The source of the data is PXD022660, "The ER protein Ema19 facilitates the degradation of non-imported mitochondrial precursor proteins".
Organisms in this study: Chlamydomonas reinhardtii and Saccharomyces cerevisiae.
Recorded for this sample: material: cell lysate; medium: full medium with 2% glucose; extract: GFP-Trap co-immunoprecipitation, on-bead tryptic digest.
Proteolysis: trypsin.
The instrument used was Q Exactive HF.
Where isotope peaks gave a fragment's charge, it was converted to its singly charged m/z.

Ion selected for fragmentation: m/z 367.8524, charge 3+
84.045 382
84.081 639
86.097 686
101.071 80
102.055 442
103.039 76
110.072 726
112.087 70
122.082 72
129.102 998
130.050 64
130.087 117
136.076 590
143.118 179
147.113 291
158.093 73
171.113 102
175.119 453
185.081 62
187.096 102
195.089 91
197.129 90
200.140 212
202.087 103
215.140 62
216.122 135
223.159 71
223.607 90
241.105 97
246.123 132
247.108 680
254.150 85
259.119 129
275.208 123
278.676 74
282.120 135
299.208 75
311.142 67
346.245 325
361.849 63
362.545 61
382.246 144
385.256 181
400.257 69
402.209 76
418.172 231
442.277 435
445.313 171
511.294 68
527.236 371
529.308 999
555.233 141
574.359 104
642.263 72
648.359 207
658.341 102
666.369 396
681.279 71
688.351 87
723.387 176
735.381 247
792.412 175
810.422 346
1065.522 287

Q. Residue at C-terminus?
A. Arginine (R).

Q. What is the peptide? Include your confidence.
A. QYSGHSGPIR
ID confidence: secure

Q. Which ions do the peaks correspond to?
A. y5+ 529.308; H immonium 110.072; L/I immonium 86.097; Y immonium 136.076; y1+ 175.119; y4+ 442.277; y6+ 666.369; Q-NH3 immonium 84.045; y8+ 810.422; b4-H2O+ 418.172; y6-H2O+ 648.359; y3+ 385.256; y7+ 723.387; y8-H2O+ 792.412; b5-H2O+ 555.233; internal SGH 282.120; internal GH 195.089; a1+ 101.071; y1-NH3+ 158.093; b6-H2O+ 642.263; R-NH3 immonium 112.087; y5-H2O+ 511.294; parent-H2O+++ 361.849

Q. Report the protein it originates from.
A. Ribosome biogenesis protein YTM1 (YTM1, Q12024, Saccharomyces cerevisiae), residues 139 to 148.

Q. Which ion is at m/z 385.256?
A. Identity of m/z 385.256: y3+ - the last 3 residues (PIR), charge 1+.

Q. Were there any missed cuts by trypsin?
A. Zero.